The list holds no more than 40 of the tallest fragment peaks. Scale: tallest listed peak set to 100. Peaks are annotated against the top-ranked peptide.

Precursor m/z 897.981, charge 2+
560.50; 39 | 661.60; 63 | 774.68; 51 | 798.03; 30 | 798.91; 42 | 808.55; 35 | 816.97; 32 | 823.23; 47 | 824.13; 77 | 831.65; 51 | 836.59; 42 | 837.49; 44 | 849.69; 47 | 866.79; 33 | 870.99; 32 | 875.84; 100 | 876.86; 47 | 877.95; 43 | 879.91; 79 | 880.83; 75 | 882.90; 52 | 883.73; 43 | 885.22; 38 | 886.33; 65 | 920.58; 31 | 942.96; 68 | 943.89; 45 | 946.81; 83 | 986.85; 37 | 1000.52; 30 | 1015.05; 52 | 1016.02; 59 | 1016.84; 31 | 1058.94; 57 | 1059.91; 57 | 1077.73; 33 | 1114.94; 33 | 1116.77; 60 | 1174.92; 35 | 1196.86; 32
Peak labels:
  560.50 y6
  661.60 y7 +T
  774.68 y8 +L
  875.84 y9 +T
  946.81 y10 +A
  1059.91 y11 +I
  1174.92 y12 +D
  849.69 b7
  920.58 b8 +A
  831.65 b7-H2O
  876.86 y9+i
Candidates, best first: {"SQYLEDIATLTGGTVVK": "90%"}
Modifications: none
Elemental formula: C79H131N19O28
Calculated monoisotopic mass: 1793.9411 Da
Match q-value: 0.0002

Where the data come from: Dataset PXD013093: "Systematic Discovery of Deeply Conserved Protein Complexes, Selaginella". In terms of species, the sample is from Selaginella moellendorffii. The sample: run type: fraction series; material: green tissue; extract: native protein extract, size exclusion chromatography; fraction: SEC fraction 20. Protein cleavage by trypsin. Spectra were acquired on Orbitrap Fusion Lumos. MS2 resolution: low (0.5 m/z tolerance).